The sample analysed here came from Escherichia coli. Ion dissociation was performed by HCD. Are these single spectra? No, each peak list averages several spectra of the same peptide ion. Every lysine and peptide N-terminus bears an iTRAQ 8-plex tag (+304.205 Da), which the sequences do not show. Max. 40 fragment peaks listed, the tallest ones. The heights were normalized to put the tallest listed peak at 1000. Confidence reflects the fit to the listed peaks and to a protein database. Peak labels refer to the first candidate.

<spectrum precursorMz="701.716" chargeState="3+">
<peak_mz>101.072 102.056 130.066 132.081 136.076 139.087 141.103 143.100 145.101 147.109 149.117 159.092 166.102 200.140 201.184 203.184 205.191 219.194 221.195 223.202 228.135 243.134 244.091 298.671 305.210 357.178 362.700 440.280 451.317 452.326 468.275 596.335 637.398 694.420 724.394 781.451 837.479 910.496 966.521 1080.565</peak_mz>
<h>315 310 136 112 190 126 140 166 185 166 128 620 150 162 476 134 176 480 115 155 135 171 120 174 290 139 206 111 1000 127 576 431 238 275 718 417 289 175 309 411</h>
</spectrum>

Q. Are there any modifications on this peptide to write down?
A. No, none to report.

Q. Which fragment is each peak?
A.
451.317 → y1 +K
637.398 → y2 +W
694.420 → y3 +G
781.451 → y4 +S
910.496 → y5 +E
468.275 → b1 +Y
596.335 → b2 +Q
724.394 → b3 +Q
837.479 → b4 +L
966.521 → b5 +E
1080.565 → b6 +N
440.280 → a1
200.140 → NL-CO internal
228.135 → NL internal
243.134 → LE internal
244.091 → EN internal
357.178 → LEN internal
101.072 → imm. Q
102.056 → imm. E
136.076 → imm. Y
159.092 → imm. W
305.210 → tag ion
452.326 → y1 isotope

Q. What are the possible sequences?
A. {"YQQLENLESGWK": "almost certain, 99%"}

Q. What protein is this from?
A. Macrodomain Ter protein (matP, P0A8N0), residues 3 to 14.